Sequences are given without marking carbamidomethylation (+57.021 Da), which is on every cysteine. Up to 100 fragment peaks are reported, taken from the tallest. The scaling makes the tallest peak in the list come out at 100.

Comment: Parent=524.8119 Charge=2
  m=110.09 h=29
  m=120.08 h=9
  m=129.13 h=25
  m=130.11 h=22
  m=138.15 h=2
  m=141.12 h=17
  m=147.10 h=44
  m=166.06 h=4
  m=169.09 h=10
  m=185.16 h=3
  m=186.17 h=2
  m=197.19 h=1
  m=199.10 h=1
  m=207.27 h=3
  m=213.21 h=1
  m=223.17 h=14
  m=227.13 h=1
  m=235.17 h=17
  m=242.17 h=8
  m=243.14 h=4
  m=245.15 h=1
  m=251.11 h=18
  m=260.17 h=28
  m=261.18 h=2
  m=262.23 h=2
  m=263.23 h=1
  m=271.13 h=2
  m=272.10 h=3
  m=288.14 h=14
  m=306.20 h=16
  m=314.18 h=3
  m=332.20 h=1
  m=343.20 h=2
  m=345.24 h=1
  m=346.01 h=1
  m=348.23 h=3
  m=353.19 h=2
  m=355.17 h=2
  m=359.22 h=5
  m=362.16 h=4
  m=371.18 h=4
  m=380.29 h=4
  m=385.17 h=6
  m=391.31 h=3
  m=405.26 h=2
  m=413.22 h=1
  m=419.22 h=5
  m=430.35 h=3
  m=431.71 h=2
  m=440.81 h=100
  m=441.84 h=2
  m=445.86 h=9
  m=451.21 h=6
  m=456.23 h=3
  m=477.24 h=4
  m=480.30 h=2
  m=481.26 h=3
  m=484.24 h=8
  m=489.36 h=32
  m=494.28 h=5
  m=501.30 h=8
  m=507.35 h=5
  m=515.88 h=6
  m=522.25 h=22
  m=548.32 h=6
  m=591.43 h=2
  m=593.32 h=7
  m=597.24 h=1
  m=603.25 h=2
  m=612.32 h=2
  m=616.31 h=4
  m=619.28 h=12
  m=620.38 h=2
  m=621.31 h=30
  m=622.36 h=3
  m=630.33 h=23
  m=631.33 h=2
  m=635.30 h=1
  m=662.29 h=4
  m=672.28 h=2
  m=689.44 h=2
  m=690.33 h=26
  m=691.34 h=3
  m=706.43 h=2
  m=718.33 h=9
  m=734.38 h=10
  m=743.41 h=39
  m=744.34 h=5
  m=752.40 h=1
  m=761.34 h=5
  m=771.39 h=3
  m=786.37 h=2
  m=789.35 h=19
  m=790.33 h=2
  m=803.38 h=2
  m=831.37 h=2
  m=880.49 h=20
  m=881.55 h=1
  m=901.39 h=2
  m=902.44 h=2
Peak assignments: 147.10 (y1 +K), 260.17 (y2 +L), 359.22 (y3 +V), 430.35 (y4 +A), 501.30 (y5 +A), 251.11 (y5 2+), 630.33 (y6 +E), 743.41 (y7 +L), 880.49 (y8 +H), 440.81 (y8 2+), 489.36 (y9 2+ +P), 169.09 (b2 +AP), 306.20 (b3 +H), 419.22 (b4 +L), 548.32 (b5 +E), 619.28 (b6 +A), 690.33 (b7 +A), 789.35 (b8 +V), 129.13 (y1-H2O), 242.17 (y2-H2O), 484.24 (y5-NH3), 612.32 (y6-H2O), 288.14 (b3-H2O), 672.28 (b7-H2O), 771.39 (b8-H2O), 141.12 (a2), 391.31 (a4), 662.29 (a7), 110.09 (immonium H), 620.38 (b6 isotope), 631.33 (y6 isotope), 691.34 (b7 isotope), 744.34 (y7 isotope), 790.33 (b8 isotope), 881.55 (y8 isotope)
Peptide matches:
* APHLEAAVLK - very high
Chemical formula: C48H81N13O13
Calculated mass: 1047.6077 Da
Precursor error: +1.5 ppm
Share of listed intensity explained: 65%
Bond coverage: 9 of 9
Source protein: Uncharacterized protein (SPN3US_0060, G5DEF3)
Location: 6-15
Protein's organism: Salmonella phage
Observed mass: 1047.609 Da
Order taken from the database: none

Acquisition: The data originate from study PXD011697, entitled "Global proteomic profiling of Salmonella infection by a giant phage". The sample analysed here came from Salmonella phage SPN3US. Recorded for this sample: material: cells; medium: M9CA medium with glucose. Enzymatic digestion was performed using trypsin. Recorded on Orbitrap Fusion Lumos. The fragment scans are low resolution (about ±0.5 m/z).